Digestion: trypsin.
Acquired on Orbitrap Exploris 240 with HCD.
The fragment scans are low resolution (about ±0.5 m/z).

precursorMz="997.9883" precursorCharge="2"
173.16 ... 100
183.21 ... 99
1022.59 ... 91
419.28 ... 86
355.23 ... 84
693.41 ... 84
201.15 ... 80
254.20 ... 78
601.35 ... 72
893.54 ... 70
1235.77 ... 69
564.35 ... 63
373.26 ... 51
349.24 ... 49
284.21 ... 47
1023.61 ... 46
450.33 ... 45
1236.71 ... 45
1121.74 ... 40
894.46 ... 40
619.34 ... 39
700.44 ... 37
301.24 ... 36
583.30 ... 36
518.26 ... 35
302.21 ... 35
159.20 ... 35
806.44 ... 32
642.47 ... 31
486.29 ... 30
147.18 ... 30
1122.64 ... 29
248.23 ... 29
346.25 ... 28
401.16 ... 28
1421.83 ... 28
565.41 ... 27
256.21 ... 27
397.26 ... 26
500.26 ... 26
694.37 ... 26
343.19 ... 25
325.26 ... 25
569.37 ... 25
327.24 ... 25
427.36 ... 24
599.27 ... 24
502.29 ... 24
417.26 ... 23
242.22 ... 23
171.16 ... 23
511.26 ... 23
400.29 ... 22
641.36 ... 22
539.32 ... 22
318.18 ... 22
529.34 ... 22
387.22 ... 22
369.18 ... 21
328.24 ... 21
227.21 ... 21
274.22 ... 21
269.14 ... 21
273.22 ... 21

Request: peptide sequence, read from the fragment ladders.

The precursor m/z of 997.9883 at charge 2+ translates to a neutral mass of 1993.962 Da.

The y-ion series, read from the C-terminus, with a start of 19.018 (water plus a proton):
y1 147.18: +128.16 = K/Q
y2 248.23: +101.05 = T
y3 349.24: +101.01 = T
y4 450.33: +101.09 = T
y5 564.35: +114.02 = N
y6 693.41: +129.06 = E
y7 806.44: +113.03 = L/I
y8 893.54: +87.10 = S
y9 1022.59: +129.05 = E
y10 1121.74: +99.15 = V
y11 1235.77: +114.03 = N
y12 1421.83: +186.06 = W
The whole peptide (MH+) lies 573.14 above the last y ion, matching a gap of unknown composition

Stepping through the b ions from the N-terminus, beginning from a proton (1.007):
b2 201.15: +200.14 = possibly A + E, or C + P, or L/I + S, or T + V
b4 373.26: +172.11 = possibly A + T, or D + G

Between the cleavages of b 373.26 and y 1421.83, by the precursor mass: 200.89 = possibly N + S

Combined: [200.14 Da][172.11 Da][200.89 Da]WNVESLENTTT(K/Q). These steps give only the mass of each gap. Read L as L or I.

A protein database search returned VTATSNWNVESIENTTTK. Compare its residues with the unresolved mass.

Gap 200.14 -> VT (200.116)
Gap 172.11 -> AT (172.085)
Gap 200.89 -> SN (201.075)
Total: 1993.959 Da calculated, 1993.962 Da from the precursor.

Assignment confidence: almost certain
Peak annotations:
y1: 147.18
W immonium: 159.20
a2: 173.16
b2-18: 183.21
b2: 201.15
y2: 248.23
b3-18: 254.20
y3: 349.24
b4-18: 355.23
b4: 373.26
y4: 450.33
y5: 564.35
y5 M+1: 565.41
y6: 693.41
y6 M+1: 694.37
y7: 806.44
y8: 893.54
y8 M+1: 894.46
y9: 1022.59
y9 M+1: 1023.61
y10: 1121.74
y10 M+1: 1122.64
y11: 1235.77
y11 M+1: 1236.71
y12: 1421.83